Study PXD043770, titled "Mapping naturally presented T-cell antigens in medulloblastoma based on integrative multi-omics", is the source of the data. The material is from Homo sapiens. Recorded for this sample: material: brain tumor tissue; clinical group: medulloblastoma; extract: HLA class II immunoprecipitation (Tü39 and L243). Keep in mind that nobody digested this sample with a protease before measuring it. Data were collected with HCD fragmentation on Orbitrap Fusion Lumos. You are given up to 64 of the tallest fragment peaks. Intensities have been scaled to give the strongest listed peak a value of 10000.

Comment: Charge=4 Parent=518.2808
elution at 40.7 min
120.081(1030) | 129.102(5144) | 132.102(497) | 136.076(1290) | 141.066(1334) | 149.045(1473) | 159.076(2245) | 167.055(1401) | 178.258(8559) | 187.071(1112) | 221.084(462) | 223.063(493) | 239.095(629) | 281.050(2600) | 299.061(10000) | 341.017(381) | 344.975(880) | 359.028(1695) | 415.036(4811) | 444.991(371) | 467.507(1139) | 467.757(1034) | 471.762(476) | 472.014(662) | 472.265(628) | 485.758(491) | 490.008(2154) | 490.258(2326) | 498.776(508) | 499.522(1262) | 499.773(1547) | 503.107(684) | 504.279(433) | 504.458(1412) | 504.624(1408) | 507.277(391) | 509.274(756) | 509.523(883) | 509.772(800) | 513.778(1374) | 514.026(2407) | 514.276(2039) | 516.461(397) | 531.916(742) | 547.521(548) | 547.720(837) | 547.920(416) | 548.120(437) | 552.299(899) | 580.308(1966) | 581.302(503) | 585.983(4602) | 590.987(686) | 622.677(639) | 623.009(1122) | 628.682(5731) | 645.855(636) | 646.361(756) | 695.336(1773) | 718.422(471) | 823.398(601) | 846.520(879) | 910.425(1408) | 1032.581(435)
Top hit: GEKTFRTLVKSQDERYI, 99%
Modifications: none; Molecular formula: C91H148N26O29; Mass error: +1.7 ppm; Intensity explained: 32%; Cleavages seen: 9 of 16; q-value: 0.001; Protein: Voltage-dependent calcium channel subunit alpha-2/delta-1 (CACNA2D1, P54289); Residues: 584-600; Taxon: Homo sapiens; Order not fixed by the main ion series: G1-E2, F5-V9, E14-Y16
Fragment annotation:
imm(F) 120.081
y1 132.102
imm(Y) 136.076
a2 159.076
b2 187.071
y15^4+ 471.762
y15^4+ iso1 472.014
y15^4+ iso2 472.265
precursor-18^4+ 513.778
precursor-17^4+ 514.026
precursor-17^4+ iso1 514.276
y13^3+ 552.299
y4 580.308
y14^3+ 585.983
y15^3+ 628.682
y5 695.336
y6 823.398
y7 910.425
b9 1032.581